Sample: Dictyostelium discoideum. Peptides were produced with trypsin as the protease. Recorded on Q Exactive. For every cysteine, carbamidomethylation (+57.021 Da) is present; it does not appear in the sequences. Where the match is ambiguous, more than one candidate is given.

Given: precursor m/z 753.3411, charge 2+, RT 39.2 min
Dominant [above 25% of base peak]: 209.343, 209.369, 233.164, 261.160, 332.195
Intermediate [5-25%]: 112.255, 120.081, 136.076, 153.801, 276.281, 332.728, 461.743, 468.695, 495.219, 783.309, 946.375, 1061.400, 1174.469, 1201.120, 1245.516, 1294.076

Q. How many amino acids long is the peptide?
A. 12 residues long.

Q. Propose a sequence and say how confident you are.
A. LFAIDYCQTCSK [99%]

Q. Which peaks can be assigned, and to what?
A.
- y4, 495.22
- y6, 783.31
- y7, 946.38
- y8, 1061.40
- y9, 1174.47
- y10, 1245.52
- b2, 261.16
- b3, 332.20
- a2, 233.16
- immonium F, 120.08
- immonium Y, 136.08